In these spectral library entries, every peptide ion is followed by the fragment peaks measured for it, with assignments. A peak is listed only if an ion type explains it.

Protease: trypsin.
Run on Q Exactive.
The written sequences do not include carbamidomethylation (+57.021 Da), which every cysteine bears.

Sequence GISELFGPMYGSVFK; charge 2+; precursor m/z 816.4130
- [120.081,805] (imm. F)
- [129.102,349] (y1-H2O)
- [143.118,925] (a2)
- [171.113,674] (b2)
- [199.071,129] (int SE-H2O)
- [217.082,993] (int SE)
- [240.134,250] (b3-H2O)
- [258.146,199] (b3)
- [294.183,280] (y2)
- [330.165,270] (int ISE)
- [369.177,450] (b4-H2O)
- [387.187,193] (b4)
- [449.186,183] (int GPMY)
- [480.282,150] (y4)
- [537.301,312] (y5)
- [700.364,203] (y6)
- [928.458,290] (y8)
- [985.471,999] (y9)
- [1132.535,259] (y10)
Confidence: very high, 99%

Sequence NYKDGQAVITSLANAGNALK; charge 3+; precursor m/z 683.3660
- [129.103,480] (y1-H2O)
- [130.087,219] (y1-NH3)
- [136.076,343] (imm. Y)
- [147.113,310] (y1)
- [173.129,253] (int SL-CO)
- [186.088,208] (int GQ)
- [197.129,105] (int IT-H2O)
- [201.124,252] (int SL)
- [215.140,240] (int IT)
- [243.109,180] (int NAG)
- [250.119,322] (a2)
- [260.198,111] (y2)
- [331.235,136] (y3)
- [372.152,199] (int DGQA)
- [502.302,245] (y5)
- [573.337,243] (y6)
- [687.380,330] (y7)
- [706.318,229] (b6)
- [758.418,678] (y8)
- [760.325,171] (b7-NH3)
- [777.355,999] (b7)
- [871.501,121] (y9)
- [876.424,694] (b8)
- [958.531,248] (y10)
- [1059.584,293] (y11)
Confidence: very high, 99%

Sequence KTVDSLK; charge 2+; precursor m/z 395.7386
- [101.108,57] (a1)
- [129.103,999] (y1-H2O)
- [130.087,449] (y1-NH3)
- [147.113,429] (y1)
- [173.129,269] (int TV-CO)
- [183.113,70] (int TV-H2O)
- [201.124,194] (int TV)
- [203.067,63] (int DS)
- [212.140,27] (b2-H2O)
- [213.124,36] (b2-NH3)
- [215.103,44] (int VD)
- [230.149,39] (b2)
- [260.198,127] (y2)
- [284.125,65] (int VDS-H2O)
- [298.141,55] (int TVD-H2O)
- [302.135,89] (int VDS)
- [316.150,127] (int TVD)
- [347.230,275] (y3)
- [387.225,51] (prec-NH3++)
- [403.185,94] (int TVDS)
- [444.246,63] (b4)
- [462.257,223] (y4)
- [531.277,41] (b5)
- [561.325,220] (y5)
- [644.366,37] (b6)
- [662.373,380] (y6)
Confidence: very high, 99%

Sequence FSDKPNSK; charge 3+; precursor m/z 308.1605
- [101.108,10] (imm. K)
- [120.081,999] (imm. F)
- [129.103,501] (y1-H2O)
- [130.086,45] (y1-NH3)
- [147.113,40] (y1)
- [184.108,22] (int PN-CO)
- [207.113,13] (a2)
- [212.103,55] (int PN)
- [234.146,61] (y2)
- [299.136,24] (int PNS)
- [348.187,33] (y3)
- [427.230,18] (y4-H2O)
- [428.217,30] (y4-NH3)
- [445.241,196] (y4)
- [573.332,15] (y5)
Confidence: very high, 99%